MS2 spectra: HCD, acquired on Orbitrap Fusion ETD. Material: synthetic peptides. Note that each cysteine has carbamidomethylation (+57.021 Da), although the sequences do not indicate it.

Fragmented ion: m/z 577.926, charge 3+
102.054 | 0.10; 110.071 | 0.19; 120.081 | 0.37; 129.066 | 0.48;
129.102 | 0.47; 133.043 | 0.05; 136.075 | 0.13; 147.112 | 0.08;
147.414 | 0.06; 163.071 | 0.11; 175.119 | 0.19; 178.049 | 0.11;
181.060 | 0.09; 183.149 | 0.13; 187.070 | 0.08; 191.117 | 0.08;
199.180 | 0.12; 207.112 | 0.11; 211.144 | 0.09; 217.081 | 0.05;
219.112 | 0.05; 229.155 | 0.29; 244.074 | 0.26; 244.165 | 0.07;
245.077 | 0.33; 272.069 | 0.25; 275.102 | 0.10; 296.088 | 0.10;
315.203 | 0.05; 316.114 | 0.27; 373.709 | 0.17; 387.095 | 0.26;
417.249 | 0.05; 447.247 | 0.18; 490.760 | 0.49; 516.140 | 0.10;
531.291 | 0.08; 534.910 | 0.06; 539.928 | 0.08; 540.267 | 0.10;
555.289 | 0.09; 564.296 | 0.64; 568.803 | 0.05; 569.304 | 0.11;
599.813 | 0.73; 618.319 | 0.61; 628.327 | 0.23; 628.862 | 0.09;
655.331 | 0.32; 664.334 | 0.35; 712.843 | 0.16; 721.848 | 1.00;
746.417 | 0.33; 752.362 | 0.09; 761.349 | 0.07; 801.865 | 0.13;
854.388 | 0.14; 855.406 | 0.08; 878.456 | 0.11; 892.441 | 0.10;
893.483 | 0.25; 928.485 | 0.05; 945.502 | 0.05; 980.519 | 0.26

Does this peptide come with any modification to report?
No.

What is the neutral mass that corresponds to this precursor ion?
First m/z − 1.00728, then × 3: 1730.756 Da.

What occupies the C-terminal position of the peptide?
Arginine, R.

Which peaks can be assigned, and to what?
175.119 [y1], 417.249 [y3], 531.291 [y4], 618.319 [y5], 746.417 [y6], 373.709 [y6^2], 893.483 [y7], 447.247 [y7^2], 980.519 [y8], 490.760 [y8^2], 564.296 [y9^2], 599.813 [y10^2], 664.334 [y11^2], 721.848 [y12^2], 801.865 [y13^2], 534.910 [y13^3], 555.289 [y9-H2O^2], 655.331 [y11-H2O^2], 712.843 [y12-H2O^2], 272.069 [b2-H2O], 387.095 [b3-H2O], 516.140 [b4-H2O], 102.054 [a1], 191.117 [internal AF-CO], 217.081 [internal DE-CO], 219.112 [internal AF], 245.077 [internal DE], 316.114 [internal DEA], 120.081 [F immonium], 133.043 [C(cam) immonium]

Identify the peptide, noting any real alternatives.
ECDEAFSFKSNLER (confidence 0.99)